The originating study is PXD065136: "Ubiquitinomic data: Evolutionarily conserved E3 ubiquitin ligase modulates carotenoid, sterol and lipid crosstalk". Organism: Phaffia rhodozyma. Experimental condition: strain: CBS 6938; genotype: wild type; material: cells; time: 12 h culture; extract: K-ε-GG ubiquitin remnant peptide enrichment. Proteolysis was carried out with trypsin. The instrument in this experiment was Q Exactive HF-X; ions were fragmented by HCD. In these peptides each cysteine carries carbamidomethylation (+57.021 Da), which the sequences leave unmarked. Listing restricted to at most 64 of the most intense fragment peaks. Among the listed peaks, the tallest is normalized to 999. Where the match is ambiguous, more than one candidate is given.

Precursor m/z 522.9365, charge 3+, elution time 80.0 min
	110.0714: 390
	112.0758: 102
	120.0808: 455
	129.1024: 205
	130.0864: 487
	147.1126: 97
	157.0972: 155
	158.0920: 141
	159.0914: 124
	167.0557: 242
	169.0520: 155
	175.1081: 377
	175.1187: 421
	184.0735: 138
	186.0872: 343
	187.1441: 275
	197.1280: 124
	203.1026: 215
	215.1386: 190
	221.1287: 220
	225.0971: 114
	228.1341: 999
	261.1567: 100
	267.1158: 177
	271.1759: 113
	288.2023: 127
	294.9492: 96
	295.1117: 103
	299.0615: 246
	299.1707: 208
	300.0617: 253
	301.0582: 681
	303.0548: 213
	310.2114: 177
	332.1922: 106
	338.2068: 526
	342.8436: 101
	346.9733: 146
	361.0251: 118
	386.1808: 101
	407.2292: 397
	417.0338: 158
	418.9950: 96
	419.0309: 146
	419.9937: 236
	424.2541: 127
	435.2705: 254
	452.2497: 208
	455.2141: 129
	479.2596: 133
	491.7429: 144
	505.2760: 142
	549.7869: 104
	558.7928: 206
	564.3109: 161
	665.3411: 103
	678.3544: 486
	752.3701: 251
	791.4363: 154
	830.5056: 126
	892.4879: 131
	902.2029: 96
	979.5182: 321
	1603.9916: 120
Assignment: TTTFHSTINEFLR, probability 0.99
Modifications: none; Molecular formula: C70H107N19O22; Calculated monoisotopic mass: 1565.7838 Da; Share of listed intensity explained: 30%; Bond coverage: 10 of 12; Taxon: Phaffia rhodozyma; Order not fixed by the main ion series: T3-F4
Peak labels: 110.0714: H immonium, 120.0808: F immonium, 158.0920: y1-NH3, 175.1081: a2, 175.1187: y1, 203.1026: b2, 271.1759: y2-NH3, 288.2023: y2, 386.1808: internal TFH, 435.2705: y3, 549.7869: y9-H2O^2, 558.7928: y9^2, 564.3109: y4, 678.3544: y5, 791.4363: y6, 892.4879: y7, 979.5182: y8